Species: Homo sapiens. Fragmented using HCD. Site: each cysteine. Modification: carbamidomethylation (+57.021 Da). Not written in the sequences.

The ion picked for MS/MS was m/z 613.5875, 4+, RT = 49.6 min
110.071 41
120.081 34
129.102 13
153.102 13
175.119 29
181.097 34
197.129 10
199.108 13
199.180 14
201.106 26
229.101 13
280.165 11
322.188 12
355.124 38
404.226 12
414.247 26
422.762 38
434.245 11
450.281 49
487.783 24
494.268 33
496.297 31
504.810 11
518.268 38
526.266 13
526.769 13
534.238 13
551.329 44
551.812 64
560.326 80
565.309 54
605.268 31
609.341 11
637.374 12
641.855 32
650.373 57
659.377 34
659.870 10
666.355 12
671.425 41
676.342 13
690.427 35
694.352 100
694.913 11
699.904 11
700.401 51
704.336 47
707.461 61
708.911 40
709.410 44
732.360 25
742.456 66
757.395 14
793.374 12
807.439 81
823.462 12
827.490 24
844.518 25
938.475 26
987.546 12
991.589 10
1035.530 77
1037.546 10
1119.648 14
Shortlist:
  QIRPVIHFQPTVPMLEDKFR (confidence 99%)
PTMs: none; Elemental formula: C113H179N31O28S; Calculated monoisotopic mass: 2450.3257 Da; Explained intensity: 69%
Ions assigned:
110.071 41 (immonium H)
120.081 34 (immonium F)
129.102 13 (?)
153.102 13 (?)
175.119 29 (y1)
181.097 34 (internal PT-18)
197.129 10 (internal PV)
199.108 13 (internal PT)
199.180 14 (?)
201.106 26 (internal PM-28)
229.101 13 (internal PM)
280.165 11 (?)
322.188 12 (y2)
355.124 38 (?)
404.226 12 (y6^2)
414.247 26 (b7-17^2)
422.762 38 (b7^2)
434.245 11 (?)
450.281 49 (y3)
487.783 24 (b8-17^2)
494.268 33 (?)
496.297 31 (b8^2)
504.810 11 (?)
518.268 38 (y8^2)
526.266 13 (?)
526.769 13 (?)
534.238 13 (?)
551.329 44 (?)
551.812 64 (b9-17^2)
560.326 80 (b9^2)
565.309 54 (y4)
605.268 31 (?)
609.341 11 (?)
637.374 12 (?)
641.855 32 (?)
650.373 57 (b11-18^2)
659.377 34 (b11^2)
659.870 10 (?)
666.355 12 (?)
671.425 41 (?)
676.342 13 (y5-18)
690.427 35 (b6-17)
694.352 100 (y5)
694.913 11 (?)
699.904 11 (b12-18^2)
700.401 51 (b12-17^2)
704.336 47 (?)
707.461 61 (b6)
708.911 40 (b12^2)
709.410 44 (b12^2 isotope)
732.360 25 (?)
742.456 66 (?)
757.395 14 (?)
793.374 12 (?)
807.439 81 (y6)
823.462 12 (?)
827.490 24 (b7-17)
844.518 25 (b7)
938.475 26 (y7)
987.546 12 (?)
991.589 10 (b8)
1035.530 77 (y8)
1037.546 10 (?)
1119.648 14 (b9)